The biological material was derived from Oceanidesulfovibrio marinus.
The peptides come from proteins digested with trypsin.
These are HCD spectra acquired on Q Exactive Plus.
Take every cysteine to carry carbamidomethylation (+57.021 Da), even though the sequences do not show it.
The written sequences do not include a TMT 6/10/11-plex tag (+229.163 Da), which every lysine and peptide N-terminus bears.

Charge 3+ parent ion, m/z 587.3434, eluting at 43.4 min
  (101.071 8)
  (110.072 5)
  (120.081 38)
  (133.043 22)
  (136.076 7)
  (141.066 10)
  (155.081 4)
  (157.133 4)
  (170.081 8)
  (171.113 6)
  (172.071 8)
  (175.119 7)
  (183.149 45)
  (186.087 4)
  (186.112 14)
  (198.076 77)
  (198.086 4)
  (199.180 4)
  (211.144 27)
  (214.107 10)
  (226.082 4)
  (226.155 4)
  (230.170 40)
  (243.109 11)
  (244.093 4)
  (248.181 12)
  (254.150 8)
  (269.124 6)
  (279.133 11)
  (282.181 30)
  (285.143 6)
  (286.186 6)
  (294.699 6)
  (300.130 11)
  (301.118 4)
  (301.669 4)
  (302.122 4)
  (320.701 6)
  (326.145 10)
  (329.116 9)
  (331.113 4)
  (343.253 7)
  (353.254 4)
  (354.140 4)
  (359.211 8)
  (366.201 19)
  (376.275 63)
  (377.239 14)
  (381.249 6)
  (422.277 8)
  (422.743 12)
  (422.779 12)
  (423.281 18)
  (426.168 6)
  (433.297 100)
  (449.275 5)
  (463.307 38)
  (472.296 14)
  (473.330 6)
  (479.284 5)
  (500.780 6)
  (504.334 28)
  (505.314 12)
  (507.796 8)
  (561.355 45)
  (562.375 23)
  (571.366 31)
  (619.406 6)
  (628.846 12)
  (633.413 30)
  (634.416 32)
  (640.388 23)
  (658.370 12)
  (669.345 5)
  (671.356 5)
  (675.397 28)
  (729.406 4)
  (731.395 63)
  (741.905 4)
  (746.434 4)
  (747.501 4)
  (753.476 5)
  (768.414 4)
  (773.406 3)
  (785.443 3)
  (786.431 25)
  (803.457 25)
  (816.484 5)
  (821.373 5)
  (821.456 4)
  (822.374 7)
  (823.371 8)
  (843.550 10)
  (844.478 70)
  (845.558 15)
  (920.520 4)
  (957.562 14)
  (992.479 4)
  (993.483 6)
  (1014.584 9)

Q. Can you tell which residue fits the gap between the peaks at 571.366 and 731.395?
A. Observed difference: 160.029. Matching residue: cysteine (C) with carbamidomethylation. Residue mass: 160.031.

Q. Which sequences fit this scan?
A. {"EIVCLIGANGAGK": "high, 99%"}

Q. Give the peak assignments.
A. {"y(1)+": 376.275, "y(2)+": 433.297, "y(3)+": 504.334, "y(4)+": 561.355, "y(5)+": 675.397, "y(6)+": 746.434, "y(7)+": 803.457, "b(1)+": 359.211, "b(2)+": 472.296, "b(3)+": 571.366, "b(4)+": 731.395, "b(5)+": 844.478, "b(6)+": 957.562, "b(7)+": 1014.584, "y(5)-NH3+": 658.370, "y(6)-NH3+": 729.406, "y(7)-NH3+": 786.431, "a(5)+": 816.484, "GAG internal": 186.087, "GAN internal": 243.109, "GANG internal": 300.130, "imm. C(cam)": 133.043, "whole tag": 230.170}

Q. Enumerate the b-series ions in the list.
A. b1, b2, b3, b4, b5, b6 and b7.

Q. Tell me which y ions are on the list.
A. y1, y2, y3, y4, y5, y6 and y7.

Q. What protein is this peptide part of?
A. ABC transporter ATP-binding protein (DQK91_13005, A0A6P1ZEP0), residues 28 to 40.